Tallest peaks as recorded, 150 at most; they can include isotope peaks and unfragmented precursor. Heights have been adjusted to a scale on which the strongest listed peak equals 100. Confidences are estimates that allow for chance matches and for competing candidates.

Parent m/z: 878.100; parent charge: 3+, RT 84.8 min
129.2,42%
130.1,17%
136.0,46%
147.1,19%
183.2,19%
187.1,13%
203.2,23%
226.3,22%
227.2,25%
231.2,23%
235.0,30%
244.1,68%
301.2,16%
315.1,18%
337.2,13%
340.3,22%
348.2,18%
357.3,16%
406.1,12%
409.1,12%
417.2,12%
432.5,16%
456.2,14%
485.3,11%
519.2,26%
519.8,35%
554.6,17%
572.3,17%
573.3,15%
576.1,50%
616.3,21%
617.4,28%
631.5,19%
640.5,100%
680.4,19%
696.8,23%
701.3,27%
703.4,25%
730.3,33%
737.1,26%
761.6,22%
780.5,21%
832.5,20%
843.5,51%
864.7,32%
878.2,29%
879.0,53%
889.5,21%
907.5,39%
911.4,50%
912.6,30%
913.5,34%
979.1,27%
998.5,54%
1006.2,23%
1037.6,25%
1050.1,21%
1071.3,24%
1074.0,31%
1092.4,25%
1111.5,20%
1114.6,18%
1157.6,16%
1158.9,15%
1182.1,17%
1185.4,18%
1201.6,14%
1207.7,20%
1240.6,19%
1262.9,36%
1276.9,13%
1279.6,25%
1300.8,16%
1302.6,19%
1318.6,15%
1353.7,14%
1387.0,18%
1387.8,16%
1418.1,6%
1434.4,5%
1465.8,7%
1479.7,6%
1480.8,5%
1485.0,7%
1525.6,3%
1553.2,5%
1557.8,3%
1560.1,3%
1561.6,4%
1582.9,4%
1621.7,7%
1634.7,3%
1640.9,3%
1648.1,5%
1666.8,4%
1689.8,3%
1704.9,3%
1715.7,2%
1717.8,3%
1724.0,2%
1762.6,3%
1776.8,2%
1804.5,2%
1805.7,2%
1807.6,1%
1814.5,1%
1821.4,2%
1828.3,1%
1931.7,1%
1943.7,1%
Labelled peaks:
- y1, 147.1
- y3, 409.1
- y4, 572.3
- y5, 701.3
- y7, 911.4
- y7^2+, 456.2
- y8, 998.5
- y9, 1111.5
- y10, 1240.6
- y11, 1353.7
- y14, 1724.0
- b2, 301.2
- b5^2+, 340.3
- b6, 780.5
- b8, 1037.6
- b8^2+, 519.2
- b9^2+, 576.1
- b10, 1279.6
- b10^2+, 640.5
- b11^2+, 696.8
- b12^2+, 761.6
- b13, 1634.7
- y1-H2O, 129.2
- y12-NH3, 1465.8
- y19-H2O^2+, 1157.6
- b10-H2O^2+, 631.5
- b14-NH3, 1704.9
- imm. Y, 136.0
- y7 isotope, 912.6
Peptide candidates:
- YHQHLTEQLELELSPLEYMMK	0.99
Calculated monoisotopic mass: 2631.2713 Da; Matched intensity: 36%; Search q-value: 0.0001; Observed mass: 2631.278 Da; Stretches of unproven order: Y1-H2, Q3-L5, P15-L16

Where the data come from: Sample origin: Xenopus laevis. The sample: material: egg extract; extract: biotinylated H3.3 N-terminal tail peptide pull-down, streptavidin beads. Protease: trypsin. Spectra were acquired by HCD fragmentation; the instrument was Orbitrap Fusion. Fragment tolerance: 0.5 m/z.